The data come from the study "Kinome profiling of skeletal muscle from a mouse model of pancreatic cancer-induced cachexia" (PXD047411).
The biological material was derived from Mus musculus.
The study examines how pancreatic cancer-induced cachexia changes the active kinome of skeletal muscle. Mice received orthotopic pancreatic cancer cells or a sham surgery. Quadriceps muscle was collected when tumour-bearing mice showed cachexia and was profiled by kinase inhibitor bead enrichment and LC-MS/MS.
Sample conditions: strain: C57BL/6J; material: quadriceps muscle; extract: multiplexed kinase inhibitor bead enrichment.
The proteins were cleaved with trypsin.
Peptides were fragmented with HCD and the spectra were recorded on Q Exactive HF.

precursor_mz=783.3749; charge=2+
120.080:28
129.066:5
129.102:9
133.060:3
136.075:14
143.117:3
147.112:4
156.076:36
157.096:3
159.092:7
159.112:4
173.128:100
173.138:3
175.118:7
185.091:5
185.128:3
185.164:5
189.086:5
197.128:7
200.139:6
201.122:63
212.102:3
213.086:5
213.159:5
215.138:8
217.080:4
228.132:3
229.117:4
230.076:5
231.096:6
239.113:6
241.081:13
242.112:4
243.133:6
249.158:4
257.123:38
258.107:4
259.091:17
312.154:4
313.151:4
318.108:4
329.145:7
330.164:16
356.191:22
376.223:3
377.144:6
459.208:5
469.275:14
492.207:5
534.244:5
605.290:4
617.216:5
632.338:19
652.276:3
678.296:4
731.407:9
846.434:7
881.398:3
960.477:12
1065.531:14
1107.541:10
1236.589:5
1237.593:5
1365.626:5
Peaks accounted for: 120.080 -> imm. F; 136.075 -> imm. Y; 156.076 -> y1; 173.128 -> a2; 185.164 -> int LV-CO; 201.122 -> b2; 213.159 -> int LV; 215.138 -> int LE-CO; 230.076 -> int ND; 231.096 -> int EE-CO; 239.113 -> y2-H2O; 241.081 -> int EE-H2O; 243.133 -> int LE; 257.123 -> y2; 259.091 -> int EE; 312.154 -> b3-H2O; 329.145 -> int NDV; 330.164 -> b3; 356.191 -> y3; 376.223 -> int VYL; 377.144 -> int FND; 459.208 -> b4; 469.275 -> y4; 492.207 -> int NDVY; 632.338 -> y5; 731.407 -> y6; 846.434 -> y7; 960.477 -> y8; 1107.541 -> y9; 1236.589 -> y10; 1237.593 -> y10 13C; 1365.626 -> y11
Peptide call: SLEEFNDVYLVTH
Match probability: 0.99
Lower-ranked matches: n/a
Mods: none; Elemental formula: C71H104N16O24; Calculated monoisotopic mass: 1564.7409 Da; Explained intensity: 76%; Bond coverage: 11 of 12; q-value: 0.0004; Precursor neutral mass: 1564.735 Da; Termini: one end was not made by the enzyme